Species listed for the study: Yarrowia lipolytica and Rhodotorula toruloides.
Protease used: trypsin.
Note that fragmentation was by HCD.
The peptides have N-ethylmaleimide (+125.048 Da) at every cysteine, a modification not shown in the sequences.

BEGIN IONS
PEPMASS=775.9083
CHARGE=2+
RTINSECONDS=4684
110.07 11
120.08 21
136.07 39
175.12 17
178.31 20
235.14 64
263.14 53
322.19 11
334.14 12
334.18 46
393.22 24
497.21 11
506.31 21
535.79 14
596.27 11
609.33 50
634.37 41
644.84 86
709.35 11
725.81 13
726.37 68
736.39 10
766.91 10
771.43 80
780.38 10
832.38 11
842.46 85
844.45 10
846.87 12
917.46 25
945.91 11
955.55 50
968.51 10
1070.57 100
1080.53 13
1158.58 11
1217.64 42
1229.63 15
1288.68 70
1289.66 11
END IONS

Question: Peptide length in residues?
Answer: The peptide has 13 residues.

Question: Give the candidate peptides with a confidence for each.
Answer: VYAFDLAHQLAFR (confidence 0.99)

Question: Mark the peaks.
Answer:
| m/z | ion |
|---|---|
| 175.12 | y1 |
| 322.19 | y2 |
| 393.22 | y3 |
| 506.31 | y4 |
| 634.37 | y5 |
| 771.43 | y6 |
| 842.46 | y7 |
| 955.55 | y8 |
| 1070.57 | y9 |
| 535.79 | y9++ |
| 1217.64 | y10 |
| 609.33 | y10++ |
| 1288.68 | y11 |
| 644.84 | y11++ |
| 726.37 | y12++ |
| 263.14 | b2 |
| 334.18 | b3 |
| 596.27 | b5 |
| 709.35 | b6 |
| 780.38 | b7 |
| 917.46 | b8 |
| 1158.58 | b10 |
| 1229.63 | b11 |
| 235.14 | a2 |
| 766.91 | p-H2O++ |
| 334.14 | internal AFD |
| 110.07 | imm H |
| 120.08 | imm F |
| 136.07 | imm Y |

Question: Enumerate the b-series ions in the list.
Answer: b2, b3, b5, b6, b7, b8, b10 and b11.

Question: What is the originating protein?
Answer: Cytochrome b-c1 complex subunit 2, mitochondrial (FGENESH: predicted gene_17.68, A0A0K3CP13, Rhodotorula toruloides), residues 160 to 172 (not unique: other genes encoding it, 2).